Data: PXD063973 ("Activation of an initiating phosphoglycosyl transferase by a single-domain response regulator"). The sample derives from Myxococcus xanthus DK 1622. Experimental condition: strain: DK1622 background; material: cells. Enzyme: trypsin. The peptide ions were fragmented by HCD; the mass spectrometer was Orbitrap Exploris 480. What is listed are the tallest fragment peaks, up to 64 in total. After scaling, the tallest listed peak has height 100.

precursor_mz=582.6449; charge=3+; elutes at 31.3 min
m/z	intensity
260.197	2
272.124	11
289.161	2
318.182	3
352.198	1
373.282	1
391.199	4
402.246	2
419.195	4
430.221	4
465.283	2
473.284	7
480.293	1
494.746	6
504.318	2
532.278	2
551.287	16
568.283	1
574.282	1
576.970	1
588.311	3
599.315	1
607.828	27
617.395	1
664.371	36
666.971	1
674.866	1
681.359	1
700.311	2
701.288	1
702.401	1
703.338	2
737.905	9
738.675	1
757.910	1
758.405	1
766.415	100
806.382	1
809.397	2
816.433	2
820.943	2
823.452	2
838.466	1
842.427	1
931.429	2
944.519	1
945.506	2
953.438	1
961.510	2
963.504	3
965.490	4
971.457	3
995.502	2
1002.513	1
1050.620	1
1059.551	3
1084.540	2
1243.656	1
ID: DVGFLLIERDDALGGR
Confidence: 0.99
Formula: C76H124N22O25
Calculated monoisotopic mass: 1744.9108 Da
Intensity explained: 81%
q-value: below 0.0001
Protein: Pyridine nucleotide-disulphide oxidoreductase (MXAN_3962, Q1D5D1)
Protein's organism: Myxococcus xanthus
Residues whose order the peaks leave open: D1-V2, G14-R16
Annotated peaks: 289.161 is y_3+; 402.246 is y_4+; 473.284 is y_5+; 588.311 is y_6+; 703.338 is y_7+; 430.221 is y_8++; 494.746 is y_9++; 551.287 is y_10++; 607.828 is y_11++; 664.371 is y_12++; 737.905 is y_13++; 766.415 is y_14++; 272.124 is b_3+; 419.195 is b_4+; 532.278 is b_5+; 971.457 is y_9-NH3+; 1084.540 is y_10-NH3+; 599.315 is y_11-NH3++; 391.199 is a_4+; 576.970 is p-NH3+++; 318.182 is int(GFL)